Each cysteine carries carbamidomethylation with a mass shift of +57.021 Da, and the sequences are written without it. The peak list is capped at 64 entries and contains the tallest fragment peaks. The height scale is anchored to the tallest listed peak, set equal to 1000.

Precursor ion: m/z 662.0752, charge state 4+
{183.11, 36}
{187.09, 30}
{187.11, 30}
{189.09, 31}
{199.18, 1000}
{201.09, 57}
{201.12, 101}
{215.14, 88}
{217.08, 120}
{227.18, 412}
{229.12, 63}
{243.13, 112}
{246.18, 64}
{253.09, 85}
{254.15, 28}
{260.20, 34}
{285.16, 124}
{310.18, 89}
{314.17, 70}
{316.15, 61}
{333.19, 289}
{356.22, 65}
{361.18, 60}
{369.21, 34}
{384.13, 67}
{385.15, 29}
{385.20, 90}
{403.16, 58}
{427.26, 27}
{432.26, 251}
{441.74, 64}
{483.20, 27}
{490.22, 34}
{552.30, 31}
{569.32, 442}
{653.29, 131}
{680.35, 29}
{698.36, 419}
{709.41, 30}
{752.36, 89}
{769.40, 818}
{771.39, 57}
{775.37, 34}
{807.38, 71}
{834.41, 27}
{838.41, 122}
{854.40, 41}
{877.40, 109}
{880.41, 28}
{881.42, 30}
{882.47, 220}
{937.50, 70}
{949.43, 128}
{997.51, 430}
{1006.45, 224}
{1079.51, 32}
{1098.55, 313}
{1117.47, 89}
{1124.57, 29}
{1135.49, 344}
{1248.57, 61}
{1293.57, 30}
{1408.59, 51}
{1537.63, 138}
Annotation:
- a2, 199.18
- y7, 769.40
- y5, 569.32
- y9, 997.51
- y6, 698.36
- b2, 227.18
- y10, 1098.55
- y3, 333.19
- y4, 432.26
- y8, 882.47
- y5 2+, 285.16
- int. TD, 217.08
- int. LE, 243.13
- int. DI-CO, 201.12
- y7 2+, 385.20
- y7-NH3, 752.36
- int. LE-CO, 215.14
- int. LEA, 314.17
- b3, 356.22
- y8 2+, 441.74
- int. DI, 229.12
- int. WTD, 403.16
- int. EA, 201.09
- int. TD-CO, 189.09
- int. WTD-H2O, 385.15
- y6-H2O, 680.35
- b4, 427.26
Best match: LLEALERYDEEWTDIAEHVGTR
Certainty: almost certain
Modified residues: none | Elemental formula: C116H177N31O40 | Monoisotopic mass: 2644.2769 Da | Share of listed intensity explained: 69% | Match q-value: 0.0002

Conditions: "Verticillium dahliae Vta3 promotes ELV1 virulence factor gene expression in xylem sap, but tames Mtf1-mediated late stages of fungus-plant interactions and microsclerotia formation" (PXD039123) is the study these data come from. This sample is of Verticillium dahliae JR2 origin. Digestion was done with trypsin. The mass spectrometer used for acquisition was Q Exactive HF. Note that fragments of known charge are reported as if singly charged.